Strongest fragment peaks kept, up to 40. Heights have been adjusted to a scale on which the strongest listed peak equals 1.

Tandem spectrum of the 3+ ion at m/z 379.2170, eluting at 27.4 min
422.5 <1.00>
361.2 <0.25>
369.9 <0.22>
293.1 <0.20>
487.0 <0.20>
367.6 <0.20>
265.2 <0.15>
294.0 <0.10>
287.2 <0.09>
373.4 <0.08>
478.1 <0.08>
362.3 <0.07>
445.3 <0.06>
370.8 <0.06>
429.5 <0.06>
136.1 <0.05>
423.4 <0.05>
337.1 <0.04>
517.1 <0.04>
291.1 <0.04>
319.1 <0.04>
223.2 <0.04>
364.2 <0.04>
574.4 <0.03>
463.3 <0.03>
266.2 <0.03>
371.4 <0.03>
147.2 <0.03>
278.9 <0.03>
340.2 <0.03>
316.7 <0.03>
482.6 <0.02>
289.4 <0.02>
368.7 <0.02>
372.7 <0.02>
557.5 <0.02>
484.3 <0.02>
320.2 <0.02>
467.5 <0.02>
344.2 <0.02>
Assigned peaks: {"147.2": "y1", "574.4": "y5", "422.5": "y8^2+", "487.0": "y9^2+", "293.1": "b2", "364.2": "b3", "463.3": "b4", "265.2": "a2"}
Call: YEAVVEAVKK, probability 99%
Elemental formula: C52H86N12O16; Monoisotopic mass: 1134.6285 Da; Cleavages seen: 6 of 9; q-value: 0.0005; Source protein: Protein translocase subunit SecA (secA, A0A1M5ZS08); Position in protein: 435-444; Observed mass: 1134.629 Da; Order not fixed by the main ion series: E6-K9

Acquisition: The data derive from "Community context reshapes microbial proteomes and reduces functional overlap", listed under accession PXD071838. Peptides were generated by digestion with trypsin. Fragment ions were generated by CID. Fragment tolerance: 0.5 m/z.